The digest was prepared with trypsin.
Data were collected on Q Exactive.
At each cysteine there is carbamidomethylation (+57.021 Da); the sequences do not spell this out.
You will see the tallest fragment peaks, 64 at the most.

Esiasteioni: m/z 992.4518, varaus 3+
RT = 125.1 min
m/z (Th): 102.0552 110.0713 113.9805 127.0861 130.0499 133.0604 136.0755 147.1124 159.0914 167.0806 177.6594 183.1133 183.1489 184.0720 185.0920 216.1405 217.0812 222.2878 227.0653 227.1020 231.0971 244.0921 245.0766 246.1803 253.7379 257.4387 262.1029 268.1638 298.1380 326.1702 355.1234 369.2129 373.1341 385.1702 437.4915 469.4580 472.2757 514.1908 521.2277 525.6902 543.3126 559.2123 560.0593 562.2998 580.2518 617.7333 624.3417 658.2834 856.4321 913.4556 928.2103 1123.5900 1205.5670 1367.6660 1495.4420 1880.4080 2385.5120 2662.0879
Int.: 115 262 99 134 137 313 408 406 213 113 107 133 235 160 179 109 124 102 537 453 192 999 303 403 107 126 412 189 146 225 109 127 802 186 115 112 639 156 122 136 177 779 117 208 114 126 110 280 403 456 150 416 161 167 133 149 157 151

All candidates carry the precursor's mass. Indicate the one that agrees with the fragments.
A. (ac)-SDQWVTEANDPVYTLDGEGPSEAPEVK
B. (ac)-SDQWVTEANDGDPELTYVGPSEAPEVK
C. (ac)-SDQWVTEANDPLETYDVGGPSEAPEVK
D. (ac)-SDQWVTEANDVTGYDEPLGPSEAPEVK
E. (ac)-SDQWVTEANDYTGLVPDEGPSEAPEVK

(D)

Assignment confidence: secure, 99%
Identified fragments: y1 147.1124, y2 246.1803, y4 472.2757, y5 543.3126, y8 856.4321, y9 913.4556, y11 1123.5900, y11 2+ 562.2998, y13 1367.6660, b1 130.0499, b2 245.0766, b3 373.1341, b4 559.2123, b5 658.2834, b2-H2O 227.0653, b3-H2O 355.1234, a1 102.0552, a2 217.0812, internal-PS-H2O 167.0806, internal-PS 185.0920, internal-EP 227.1020, internal-TE 231.0971, internal-DQ 244.0921, internal-PLG 268.1638, internal-EAP 298.1380, internal-PEV 326.1702, internal-PSEA 385.1702, immonium Y 136.0755, immonium W 159.0914